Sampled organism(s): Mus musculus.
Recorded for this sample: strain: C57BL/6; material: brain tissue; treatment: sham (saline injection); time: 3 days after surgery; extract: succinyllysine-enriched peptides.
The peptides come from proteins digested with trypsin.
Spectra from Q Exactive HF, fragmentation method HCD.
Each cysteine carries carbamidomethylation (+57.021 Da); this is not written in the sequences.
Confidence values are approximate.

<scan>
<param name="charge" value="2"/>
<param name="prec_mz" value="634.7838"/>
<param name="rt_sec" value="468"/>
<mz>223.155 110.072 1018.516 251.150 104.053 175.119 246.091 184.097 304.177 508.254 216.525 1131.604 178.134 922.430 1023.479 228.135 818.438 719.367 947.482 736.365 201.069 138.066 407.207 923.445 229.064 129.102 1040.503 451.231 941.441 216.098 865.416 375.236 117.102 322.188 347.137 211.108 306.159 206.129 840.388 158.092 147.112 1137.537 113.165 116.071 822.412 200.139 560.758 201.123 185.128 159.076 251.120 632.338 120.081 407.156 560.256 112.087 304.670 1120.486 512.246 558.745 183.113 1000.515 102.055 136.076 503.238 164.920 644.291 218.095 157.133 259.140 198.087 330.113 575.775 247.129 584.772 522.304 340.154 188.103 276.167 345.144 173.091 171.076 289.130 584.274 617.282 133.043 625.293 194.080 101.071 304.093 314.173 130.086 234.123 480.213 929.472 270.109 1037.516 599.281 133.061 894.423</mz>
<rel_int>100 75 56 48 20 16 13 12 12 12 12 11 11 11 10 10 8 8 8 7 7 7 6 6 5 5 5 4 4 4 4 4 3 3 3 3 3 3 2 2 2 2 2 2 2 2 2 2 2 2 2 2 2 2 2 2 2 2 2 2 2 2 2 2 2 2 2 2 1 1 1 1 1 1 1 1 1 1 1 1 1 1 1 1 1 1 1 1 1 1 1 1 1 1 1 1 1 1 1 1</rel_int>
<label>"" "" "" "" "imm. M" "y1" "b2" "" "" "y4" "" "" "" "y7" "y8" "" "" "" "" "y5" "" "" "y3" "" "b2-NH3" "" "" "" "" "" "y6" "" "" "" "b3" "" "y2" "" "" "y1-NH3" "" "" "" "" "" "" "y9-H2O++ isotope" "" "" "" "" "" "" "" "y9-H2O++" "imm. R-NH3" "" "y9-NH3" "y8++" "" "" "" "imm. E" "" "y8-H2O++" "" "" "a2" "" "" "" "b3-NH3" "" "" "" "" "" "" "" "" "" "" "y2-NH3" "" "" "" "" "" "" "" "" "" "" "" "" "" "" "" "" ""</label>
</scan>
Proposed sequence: MNTGEK(succ)TTMR [firm, 99%]
Molecular formula: C49H85N15O20S2 | Share of listed intensity explained: 20% | Taxon: Mus musculus | Measured neutral mass: 1267.553 Da
Probably co-isolated: HIAEVSQEVTR, 2+, precursor 634.83. Ions: b2 251.150, y2 276.167, b3 322.188, y3 375.236, b4 451.231, y5 632.338, y6 719.367, y7 818.438, y8 947.482, y9 1018.516, y10 1131.604